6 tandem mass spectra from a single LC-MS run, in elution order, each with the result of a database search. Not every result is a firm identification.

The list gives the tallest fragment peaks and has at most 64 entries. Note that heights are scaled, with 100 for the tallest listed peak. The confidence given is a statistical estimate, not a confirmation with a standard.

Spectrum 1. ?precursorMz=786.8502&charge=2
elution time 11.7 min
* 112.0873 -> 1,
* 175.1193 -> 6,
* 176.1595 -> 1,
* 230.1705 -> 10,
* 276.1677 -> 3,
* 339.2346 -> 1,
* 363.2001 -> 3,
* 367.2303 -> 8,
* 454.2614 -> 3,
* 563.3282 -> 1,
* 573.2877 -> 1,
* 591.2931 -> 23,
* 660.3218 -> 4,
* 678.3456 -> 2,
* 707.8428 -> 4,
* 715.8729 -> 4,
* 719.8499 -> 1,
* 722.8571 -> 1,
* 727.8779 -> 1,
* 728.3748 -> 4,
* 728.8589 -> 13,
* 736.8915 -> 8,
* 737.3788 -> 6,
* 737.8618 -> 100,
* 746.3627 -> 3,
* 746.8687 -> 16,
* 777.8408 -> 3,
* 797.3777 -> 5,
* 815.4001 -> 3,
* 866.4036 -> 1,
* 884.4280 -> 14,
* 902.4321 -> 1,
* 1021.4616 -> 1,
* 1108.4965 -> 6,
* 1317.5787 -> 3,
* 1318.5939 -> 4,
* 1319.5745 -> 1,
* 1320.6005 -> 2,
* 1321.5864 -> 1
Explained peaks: y1 +R = 175.1193 | y2 +T = 276.1677 | y3 +S = 363.2001 | y5 +PM = 591.2931 | b1 +[+229.1629]-H = 367.2303 | b2 +S = 454.2614 | b4 +HS = 678.3456 | y5-H2O = 573.2877 | y6-H3PO4 = 660.3218 | y7-H3PO4 = 797.3777 | y9-H3PO4 = 1021.4616 | y10-H3PO4 = 1108.4965 | b6-H3PO4 = 884.4280 | a1 = 339.2346 | a3 = 563.3282 | precursor-H3PO4²⁺ = 737.8618 | precursor-H2O²⁺ = 777.8408 | immonium R-NH3 = 112.0873 | whole tag = 230.1705
What it could be:
1. [+229.1629]-HSHSHS[+79.9663]PMSTR, 0.99
Mods: a TMT 6/10/11-plex tag on the N-terminus and phosphorylation on S6
Precursor error: -0.6 ppm
From protein: Transformer-2 protein homolog beta (Tra2b, P62996)

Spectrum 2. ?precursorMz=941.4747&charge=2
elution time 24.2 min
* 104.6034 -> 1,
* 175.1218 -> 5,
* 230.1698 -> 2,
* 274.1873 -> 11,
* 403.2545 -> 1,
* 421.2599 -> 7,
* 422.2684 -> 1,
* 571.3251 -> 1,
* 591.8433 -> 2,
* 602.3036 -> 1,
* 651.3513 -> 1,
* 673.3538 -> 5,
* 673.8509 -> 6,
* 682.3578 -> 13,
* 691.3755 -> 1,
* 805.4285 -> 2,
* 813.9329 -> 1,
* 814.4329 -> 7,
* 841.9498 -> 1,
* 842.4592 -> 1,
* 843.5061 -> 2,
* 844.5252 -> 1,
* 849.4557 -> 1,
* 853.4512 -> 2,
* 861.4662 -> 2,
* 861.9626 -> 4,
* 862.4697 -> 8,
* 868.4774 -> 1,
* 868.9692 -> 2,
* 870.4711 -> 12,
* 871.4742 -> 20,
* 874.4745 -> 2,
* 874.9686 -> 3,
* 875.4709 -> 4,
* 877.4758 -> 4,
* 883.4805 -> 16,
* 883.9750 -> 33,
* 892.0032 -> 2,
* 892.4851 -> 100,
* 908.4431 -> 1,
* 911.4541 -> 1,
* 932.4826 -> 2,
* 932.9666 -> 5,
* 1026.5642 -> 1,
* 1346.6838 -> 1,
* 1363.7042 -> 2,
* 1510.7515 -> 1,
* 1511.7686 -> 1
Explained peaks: y1 +R = 175.1218 | y2 +V = 274.1873 | y5 +PAE = 571.3251 | y8 +PTT = 870.4711 | y9 +R = 1026.5642 | y10²⁺ +R = 591.8433 | y8-NH3 = 853.4512 | b4-H3PO4 = 602.3036 | b11-H3PO4²⁺ = 691.3755 | b12-H3PO4 = 1510.7515 | b13-H3PO4²⁺ = 805.4285 | precursor-H3PO4²⁺ = 892.4851 | precursor-H2O²⁺ = 932.4826 | precursor-NH3²⁺ = 932.9666 | whole tag = 230.1698
What it could be:
1. [+229.1629]-S[+79.9663]SSERRPTTPAEVR, 0.45
2. [+229.1629]-SS[+79.9663]SERRPTTPAEVR, 0.30
3. [+229.1629]-SSS[+79.9663]ERRPTTPAEVR, 0.20
From protein: SH2 domain-containing adapter protein B (Shb, Q6PD21)

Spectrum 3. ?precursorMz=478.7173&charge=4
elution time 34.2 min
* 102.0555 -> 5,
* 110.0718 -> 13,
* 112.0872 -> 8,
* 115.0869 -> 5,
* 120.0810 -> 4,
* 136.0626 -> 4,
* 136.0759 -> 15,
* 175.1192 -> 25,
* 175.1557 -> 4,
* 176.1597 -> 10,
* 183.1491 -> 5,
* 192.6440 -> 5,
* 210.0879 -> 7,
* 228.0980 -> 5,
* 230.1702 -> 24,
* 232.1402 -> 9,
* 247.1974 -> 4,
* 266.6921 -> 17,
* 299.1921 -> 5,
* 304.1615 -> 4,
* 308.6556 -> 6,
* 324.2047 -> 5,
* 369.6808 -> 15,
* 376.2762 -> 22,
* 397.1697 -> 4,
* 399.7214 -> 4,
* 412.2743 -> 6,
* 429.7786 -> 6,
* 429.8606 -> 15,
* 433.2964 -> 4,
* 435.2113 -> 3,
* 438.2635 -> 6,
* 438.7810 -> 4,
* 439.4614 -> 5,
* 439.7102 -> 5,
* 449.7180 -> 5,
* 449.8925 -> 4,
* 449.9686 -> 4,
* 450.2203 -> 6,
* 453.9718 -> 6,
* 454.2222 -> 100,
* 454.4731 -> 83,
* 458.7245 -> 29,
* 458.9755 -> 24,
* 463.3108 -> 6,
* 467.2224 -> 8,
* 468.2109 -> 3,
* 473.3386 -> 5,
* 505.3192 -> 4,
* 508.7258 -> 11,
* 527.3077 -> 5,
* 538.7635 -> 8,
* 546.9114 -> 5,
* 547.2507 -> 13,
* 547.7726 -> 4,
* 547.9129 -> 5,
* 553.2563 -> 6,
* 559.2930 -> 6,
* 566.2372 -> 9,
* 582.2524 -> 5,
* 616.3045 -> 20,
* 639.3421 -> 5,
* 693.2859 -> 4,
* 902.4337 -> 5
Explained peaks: y1 +R = 175.1192 | y2 +E = 304.1615 | y3 +Y = 467.2224 | y4 +D = 582.2524 | y5²⁺ +R = 369.6808 | y7²⁺ +YD = 508.7258 | y8²⁺ +D = 566.2372 | y9³⁺ +R = 429.8606 | b1 +[+229.1629]-S[+79.9663] = 397.1697 | y10-NH3²⁺ = 693.2859 | b2-H3PO4 = 412.2743 | b3-H3PO4 = 527.3077 | b5-H3PO4²⁺ = 399.7214 | b7-H3PO4²⁺ = 538.7635 | precursor-H3PO4⁴⁺ = 454.2222 | immonium E = 102.0555 | immonium R-NH3 = 112.0872 | immonium Y = 136.0759 | whole tag = 230.1702 | precursor-H3PO4⁴⁺ iso1 = 454.4731
What it could be:
1. [+229.1629]-S[+79.9663]IDRDYDRDYER, 0.99
Mods: a TMT 6/10/11-plex tag on the N-terminus and phosphorylation on S1
Precursor error: +2.0 ppm
From protein: Tight junction protein 2 (Tjp2, Q9Z0U1)

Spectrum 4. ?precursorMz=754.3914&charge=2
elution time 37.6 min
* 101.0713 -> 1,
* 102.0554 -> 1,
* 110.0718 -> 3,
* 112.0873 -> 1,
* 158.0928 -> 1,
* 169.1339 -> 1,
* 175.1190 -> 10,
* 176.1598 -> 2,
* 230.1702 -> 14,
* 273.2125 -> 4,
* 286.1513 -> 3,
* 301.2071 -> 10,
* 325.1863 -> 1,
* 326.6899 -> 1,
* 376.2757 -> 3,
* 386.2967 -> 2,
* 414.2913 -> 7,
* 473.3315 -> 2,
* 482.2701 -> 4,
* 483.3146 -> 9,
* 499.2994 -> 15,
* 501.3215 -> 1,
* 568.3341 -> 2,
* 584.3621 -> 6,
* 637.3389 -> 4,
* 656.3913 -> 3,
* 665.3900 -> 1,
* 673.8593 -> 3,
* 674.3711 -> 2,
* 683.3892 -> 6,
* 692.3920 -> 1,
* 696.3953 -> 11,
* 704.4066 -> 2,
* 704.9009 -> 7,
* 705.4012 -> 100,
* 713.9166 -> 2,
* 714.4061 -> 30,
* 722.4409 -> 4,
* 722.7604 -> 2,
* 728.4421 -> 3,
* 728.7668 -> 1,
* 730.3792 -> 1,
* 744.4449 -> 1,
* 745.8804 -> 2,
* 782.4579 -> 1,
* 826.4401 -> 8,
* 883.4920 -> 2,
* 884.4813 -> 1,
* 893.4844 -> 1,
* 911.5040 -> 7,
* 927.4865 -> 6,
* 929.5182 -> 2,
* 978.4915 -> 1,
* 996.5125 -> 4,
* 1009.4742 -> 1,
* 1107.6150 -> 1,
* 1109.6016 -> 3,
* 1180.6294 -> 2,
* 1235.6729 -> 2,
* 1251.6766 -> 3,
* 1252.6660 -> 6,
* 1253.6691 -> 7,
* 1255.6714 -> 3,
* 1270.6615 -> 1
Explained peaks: y1 +R = 175.1190 | y4 +PVQ = 499.2994 | y7 +PTE = 826.4401 | y8 +T = 927.4865 | b1 +[+229.1629]-A = 301.2071 | b2 +L = 414.2913 | b7 = 1009.4742 | y1-NH3 = 158.0928 | y2-NH3 = 286.1513 | y4-NH3 = 482.2701 | y9-H3PO4 = 996.5125 | y10-H3PO4 = 1109.6016 | b3-H3PO4 = 483.3146 | b4-H3PO4 = 584.3621 | b6-H3PO4 = 782.4579 | b7-H3PO4 = 911.5040 | b9-H3PO4 = 1107.6150 | b10-H3PO4 = 1235.6729 | a1 = 273.2125 | a2 = 386.2967 | precursor-H3PO4²⁺ = 705.4012 | precursor-NH3²⁺ = 745.8804 | int(PVQ) = 325.1863 | immonium Q = 101.0713 | immonium E = 102.0554 | immonium R-NH3 = 112.0873 | whole tag = 230.1702
What it could be:
1. [+229.1629]-ALS[+79.9663]TPTEPVQR, 0.75
2. [+229.1629]-ALST[+79.9663]PTEPVQR, 0.20
From protein: Proteasome subunit beta type-10 (Psmb10, O35955)

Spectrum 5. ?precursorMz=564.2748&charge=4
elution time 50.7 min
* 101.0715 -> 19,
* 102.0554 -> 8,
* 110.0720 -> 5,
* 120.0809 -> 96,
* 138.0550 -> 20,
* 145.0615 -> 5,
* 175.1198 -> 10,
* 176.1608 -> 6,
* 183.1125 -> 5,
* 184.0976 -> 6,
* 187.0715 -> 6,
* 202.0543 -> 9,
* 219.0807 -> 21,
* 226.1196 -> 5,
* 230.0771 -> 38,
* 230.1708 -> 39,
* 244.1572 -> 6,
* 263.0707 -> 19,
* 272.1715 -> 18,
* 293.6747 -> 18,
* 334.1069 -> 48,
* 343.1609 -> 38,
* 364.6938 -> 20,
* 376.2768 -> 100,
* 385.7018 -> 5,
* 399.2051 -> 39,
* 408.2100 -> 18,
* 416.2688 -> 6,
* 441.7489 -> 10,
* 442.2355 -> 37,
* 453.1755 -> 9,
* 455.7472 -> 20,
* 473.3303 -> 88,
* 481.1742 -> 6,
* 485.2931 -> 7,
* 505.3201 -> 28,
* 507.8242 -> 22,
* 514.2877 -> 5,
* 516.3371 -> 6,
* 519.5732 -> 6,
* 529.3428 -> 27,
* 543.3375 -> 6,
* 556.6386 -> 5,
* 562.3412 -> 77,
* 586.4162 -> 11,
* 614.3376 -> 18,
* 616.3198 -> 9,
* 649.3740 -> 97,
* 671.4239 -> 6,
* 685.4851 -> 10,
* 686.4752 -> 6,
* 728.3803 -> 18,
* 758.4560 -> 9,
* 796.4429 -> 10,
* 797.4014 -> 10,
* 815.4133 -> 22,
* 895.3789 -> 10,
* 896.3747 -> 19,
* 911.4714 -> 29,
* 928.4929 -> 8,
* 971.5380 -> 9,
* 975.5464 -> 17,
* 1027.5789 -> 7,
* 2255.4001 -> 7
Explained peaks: y1 +K[+229.1629] = 376.2768 | y2 +E = 505.3201 | y3 +G = 562.3412 | y4 +S = 649.3740 | y5 +F = 796.4429 | y6 +D = 911.4714 | b2 +[+229.1629]-SV = 416.2688 | y2-H2O²⁺ = 244.1572 | b3-H3PO4 = 485.2931 | b4-H3PO4 = 614.3376 | b5-H3PO4 = 728.3803 | b6-H3PO4 = 815.4133 | b6-H2O = 895.3789 | b7-H3PO4 = 928.4929 | int(SG) = 145.0615 | int(GE) = 187.0715 | int(AM[+15.9949]) = 219.0807 | int(M[+15.9949]D) = 263.0707 | int(AM[+15.9949]D) = 334.1069 | int(AM[+15.9949]DF) = 481.1742 | immonium E = 102.0554 | immonium F = 120.0809 | whole tag = 230.1708
What it could be:
1. [+229.1629]-SVS[+79.9663]ENSLVAM[+15.9949]DFSGEK[+229.1629], 0.90
2. [+229.1629]-S[+79.9663]VSENSLVAM[+15.9949]DFSGEK[+229.1629], 0.05
Mods: a TMT 6/10/11-plex tag on the N-terminus, phosphorylation on S3, oxidation on M10 and a TMT 6/10/11-plex tag on K16
Precursor error: +2.6 ppm
From protein: Growth factor receptor-bound protein 14 (Grb14, Q9JLM9)

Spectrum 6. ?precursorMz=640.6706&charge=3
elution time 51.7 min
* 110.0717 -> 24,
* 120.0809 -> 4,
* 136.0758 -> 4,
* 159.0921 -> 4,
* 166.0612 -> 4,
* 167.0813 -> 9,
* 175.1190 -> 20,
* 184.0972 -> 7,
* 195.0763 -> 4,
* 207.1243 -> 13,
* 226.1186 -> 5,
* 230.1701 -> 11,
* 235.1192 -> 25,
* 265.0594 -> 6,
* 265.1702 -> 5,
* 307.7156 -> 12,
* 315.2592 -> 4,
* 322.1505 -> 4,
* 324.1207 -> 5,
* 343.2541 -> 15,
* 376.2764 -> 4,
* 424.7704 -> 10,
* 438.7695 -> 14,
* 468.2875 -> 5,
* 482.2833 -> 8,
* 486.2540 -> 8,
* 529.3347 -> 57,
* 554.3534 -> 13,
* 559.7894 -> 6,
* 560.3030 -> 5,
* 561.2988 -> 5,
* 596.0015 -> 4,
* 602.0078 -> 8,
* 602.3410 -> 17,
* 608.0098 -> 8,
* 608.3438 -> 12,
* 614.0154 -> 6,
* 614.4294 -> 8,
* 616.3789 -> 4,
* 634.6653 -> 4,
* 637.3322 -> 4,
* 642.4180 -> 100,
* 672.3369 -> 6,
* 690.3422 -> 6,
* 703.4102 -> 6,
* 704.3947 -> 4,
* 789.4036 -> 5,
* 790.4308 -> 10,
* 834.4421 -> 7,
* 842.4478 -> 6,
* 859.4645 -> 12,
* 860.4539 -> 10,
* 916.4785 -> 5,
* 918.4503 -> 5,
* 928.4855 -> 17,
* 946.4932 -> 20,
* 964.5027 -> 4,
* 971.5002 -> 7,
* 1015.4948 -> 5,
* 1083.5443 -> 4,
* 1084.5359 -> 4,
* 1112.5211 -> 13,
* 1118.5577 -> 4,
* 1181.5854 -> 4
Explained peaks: y1 +R = 175.1190 | y5 = 616.3789 | y6 +S = 703.4102 | b1 +[+229.1629]-I = 343.2541 | b2 +W = 529.3347 | b3 +I = 642.4180 | b5²⁺ +PH = 438.7695 | b6²⁺ +S = 482.2833 | y8-H3PO4 = 859.4645 | y9-H3PO4 = 946.4932 | y10-H3PO4 = 1083.5443 | a1 = 315.2592 | a3 = 614.4294 | precursor-H3PO4³⁺ = 608.0098 | precursor-H2O³⁺ = 634.6653 | int(PH-CO) = 207.1243 | int(PH) = 235.1192 | int(PHS) = 322.1505 | immonium H = 110.0717 | immonium W = 159.0921 | whole tag = 230.1701 | precursor-H3PO4³⁺ iso1 = 608.3438
What it could be:
1. [+229.1629]-IWIPHSS[+79.9663]SSSLLQR, 0.75
2. [+229.1629]-IWIPHSSS[+79.9663]SSLLQR, 0.25
From protein: 6-phosphofructo-2-kinase/fructose-2,6-bisphosphatase 1 (Pfkfb1, P70266)

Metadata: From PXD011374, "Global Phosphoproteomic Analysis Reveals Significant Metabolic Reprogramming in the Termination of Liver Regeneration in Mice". Organism(s): Mus musculus. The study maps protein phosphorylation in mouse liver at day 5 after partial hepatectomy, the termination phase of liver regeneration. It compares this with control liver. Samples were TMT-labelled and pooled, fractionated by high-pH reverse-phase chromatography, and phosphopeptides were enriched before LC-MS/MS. Recorded for this sample: material: liver; extract: phosphopeptides (IMAC enrichment). Proteolysis: trypsin. The mass spectrometer used was Q Exactive Plus, with HCD as the fragmentation method.